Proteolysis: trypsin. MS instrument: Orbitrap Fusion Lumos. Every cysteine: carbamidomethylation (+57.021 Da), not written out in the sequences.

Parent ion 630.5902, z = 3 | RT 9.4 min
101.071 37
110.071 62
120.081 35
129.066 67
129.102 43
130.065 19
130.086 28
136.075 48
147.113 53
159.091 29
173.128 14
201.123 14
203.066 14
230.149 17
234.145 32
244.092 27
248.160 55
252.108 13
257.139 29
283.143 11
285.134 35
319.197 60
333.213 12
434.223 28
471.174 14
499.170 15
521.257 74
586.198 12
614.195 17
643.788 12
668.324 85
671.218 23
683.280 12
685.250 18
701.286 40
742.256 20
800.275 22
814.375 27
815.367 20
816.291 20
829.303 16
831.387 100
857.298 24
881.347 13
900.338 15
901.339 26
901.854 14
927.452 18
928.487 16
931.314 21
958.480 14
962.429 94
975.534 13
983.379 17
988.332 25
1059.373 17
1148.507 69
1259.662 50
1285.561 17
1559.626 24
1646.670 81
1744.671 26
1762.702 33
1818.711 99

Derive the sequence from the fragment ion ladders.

Precursor at m/z 630.5902 and 3+, hence neutral mass 1888.749 Da.

y ions, from the C-terminus, starting at water plus a proton (19.018):
y1 147.113: +128.095 = K
y2 248.160: +101.047 = T
y3 319.197: +71.037 = A
y4 434.223: +115.026 = D
y5 521.257: +87.034 = S
y6 668.324: +147.067 = F
y7 831.387: +163.063 = Y
y8 962.429: +131.042 = M
y9 1148.507: +186.078 = W
y10 1285.561: +137.054 = H
y12 1559.626: +274.065 = possibly C(+57.02) + N (order not shown)
y13 1646.670: +87.044 = S
y15 1818.711: +172.041 = possibly D + G (order not shown)
Going from the last y ion to the whole peptide (MH+): 71.05 = A

Starting from a proton (1.007), the b series reads from the N-terminus:
b? 129.066: +128.059 = possibly Q, or A + G (order not shown)
b? 244.092: +115.026 = D
b? 742.256: +498.164 = a gap that this step does not resolve
b? 1059.373: +317.117 = possibly M + W (order not shown)

The complement of y 1818.711 lies 57.01 from b 129.066: G

The steps fix AGDS[274.065]HWMYFSDATK, where a mass stands for residues that they leave open.

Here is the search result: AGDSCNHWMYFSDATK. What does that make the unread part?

274.065 = C[Carbamidomethyl]N (calculated 274.074)
Its calculated mass is 1888.751 Da, and the precursor gives 1888.749.

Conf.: very strong, 99%
Fragment matches:
101.071 a2
110.071 immonium H
120.081 immonium F
129.066 b2
129.102 y1-H2O
130.086 y1-NH3
136.075 immonium Y
147.113 y1
159.091 immonium W
203.066 DS internal
230.149 y2-H2O
244.092 b3
248.160 y2
252.108 NH internal
319.197 y3
434.223 y4
499.170 SCNH internal
521.257 y5
668.324 y6
685.250 b11++
742.256 b7
831.387 y7
881.347 y14++
962.429 y8
1059.373 b9
1148.507 y9
1285.561 y10
1559.626 y12
1646.670 y13
1744.671 y14-NH3
1818.711 y15